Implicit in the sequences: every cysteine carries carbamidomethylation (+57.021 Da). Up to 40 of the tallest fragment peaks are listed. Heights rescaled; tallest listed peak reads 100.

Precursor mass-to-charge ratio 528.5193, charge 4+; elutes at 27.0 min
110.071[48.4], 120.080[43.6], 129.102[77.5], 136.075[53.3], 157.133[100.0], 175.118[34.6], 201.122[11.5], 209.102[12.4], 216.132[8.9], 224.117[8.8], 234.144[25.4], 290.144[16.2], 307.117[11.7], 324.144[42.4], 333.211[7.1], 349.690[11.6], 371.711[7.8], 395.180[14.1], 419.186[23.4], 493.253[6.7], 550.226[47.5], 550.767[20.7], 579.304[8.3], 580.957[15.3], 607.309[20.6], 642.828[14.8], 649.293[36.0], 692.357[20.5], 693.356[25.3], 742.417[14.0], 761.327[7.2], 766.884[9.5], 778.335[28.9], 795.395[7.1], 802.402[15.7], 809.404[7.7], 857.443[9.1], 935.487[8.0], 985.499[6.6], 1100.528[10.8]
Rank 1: AIWHAFTALDQDHSGKVSK
Probability: 99%
Runners-up: none in contention
Molecular formula: C95H143N27O28; Error: -5.4 ppm; Explained intensity: 64%; Backbone bonds with an ion: 12 of 18; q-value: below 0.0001; Protein match: Switch-associated protein 70 (SWAP70, Q9UH65); Position in protein: 11-29; Species: Homo sapiens; Precursor neutral mass: 2110.048 Da; Residues the ladder does not order: A1-W3, H13-K16, S18-K19
Marked peaks:
110.071[48.4] "immonium H", 120.080[43.6] "immonium F", 129.102[77.5] "y1-H2O+", 136.075[53.3] "none", 157.133[100.0] "a2+", 175.118[34.6] "none", 201.122[11.5] "none", 209.102[12.4] "internal-HA", 216.132[8.9] "y2-H2O+", 224.117[8.8] "none", 234.144[25.4] "y2+", 290.144[16.2] "none", 307.117[11.7] "none", 324.144[42.4] "internal-WH", 333.211[7.1] "y3+", 349.690[11.6] "none", 371.711[7.8] "y7++", 395.180[14.1] "internal-WHA", 419.186[23.4] "none", 493.253[6.7] "y9++", 550.226[47.5] "none", 550.767[20.7] "y10++", 579.304[8.3] "b5+", 580.957[15.3] "y16+++", 607.309[20.6] "y11++", 642.828[14.8] "y12++", 649.293[36.0] "none", 692.357[20.5] "none", 693.356[25.3] "y13++", 742.417[14.0] "y7+", 761.327[7.2] "none", 766.884[9.5] "y14++", 778.335[28.9] "none", 795.395[7.1] "none", 802.402[15.7] "y15++", 809.404[7.7] "b7-H2O+", 857.443[9.1] "y8+", 935.487[8.0] "none", 985.499[6.6] "y9+", 1100.528[10.8] "y10+"

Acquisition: In terms of species, the sample is from Homo sapiens. Protease for the digest: trypsin. Peptides were fragmented with HCD.